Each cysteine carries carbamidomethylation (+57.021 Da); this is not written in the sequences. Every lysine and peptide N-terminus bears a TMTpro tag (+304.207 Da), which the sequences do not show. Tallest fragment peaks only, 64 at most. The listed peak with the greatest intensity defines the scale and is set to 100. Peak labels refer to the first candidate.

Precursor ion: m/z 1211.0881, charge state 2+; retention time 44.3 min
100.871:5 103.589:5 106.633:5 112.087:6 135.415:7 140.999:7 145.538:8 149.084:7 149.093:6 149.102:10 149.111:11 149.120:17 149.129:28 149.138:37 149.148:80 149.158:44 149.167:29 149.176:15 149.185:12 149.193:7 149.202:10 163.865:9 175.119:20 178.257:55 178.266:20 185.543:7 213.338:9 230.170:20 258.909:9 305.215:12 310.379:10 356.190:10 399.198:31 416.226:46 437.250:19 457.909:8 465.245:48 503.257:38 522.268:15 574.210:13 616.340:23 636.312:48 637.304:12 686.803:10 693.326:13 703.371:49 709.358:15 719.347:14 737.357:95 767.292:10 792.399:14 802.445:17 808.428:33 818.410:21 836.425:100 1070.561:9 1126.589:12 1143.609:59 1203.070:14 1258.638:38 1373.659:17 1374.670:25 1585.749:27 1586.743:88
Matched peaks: [(175.119, "y1 +R"), (416.226, "y4 +PGS"), (503.257, "y5 +S"), (616.340, "y6 +L"), (703.371, "y7 +S"), (802.445, "y8 +V"), (1143.609, "y11 +NQV"), (1258.638, "y12 +D"), (1373.659, "y13 +D"), (1585.749, "y15 +PD"), (465.245, "b1 +C"), (522.268, "b2 +G"), (636.312, "b3 +N"), (737.357, "b4 +T"), (836.425, "b5 +V"), (399.198, "y4-NH3"), (1126.589, "y11-NH3"), (719.347, "b4-H2O"), (818.410, "b5-H2O"), (437.250, "a1"), (709.358, "a4"), (808.428, "a5"), (112.087, "imm(R-NH3)"), (305.215, "whole tag"), (1374.670, "y13 iso1")]
Top hit: CGNTVPDDDNQVVSLSPGSR [99%]
Modifications: only the fixed ones | Formula: C92[13C]7H162N28[15N]2O38S | Theoretical neutral mass: 2420.1563 Da | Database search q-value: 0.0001 | Measured neutral mass: 2420.162 Da

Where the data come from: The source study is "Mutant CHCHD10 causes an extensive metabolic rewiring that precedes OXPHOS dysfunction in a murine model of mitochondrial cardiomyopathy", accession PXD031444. Sampled organism(s): Mus musculus. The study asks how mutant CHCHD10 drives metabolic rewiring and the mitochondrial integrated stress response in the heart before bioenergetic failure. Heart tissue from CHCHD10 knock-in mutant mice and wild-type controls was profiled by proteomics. Experimental condition: material: heart. The proteins underwent trypsin digestion. MS/MS on Orbitrap Fusion Lumos, fragmentation by HCD.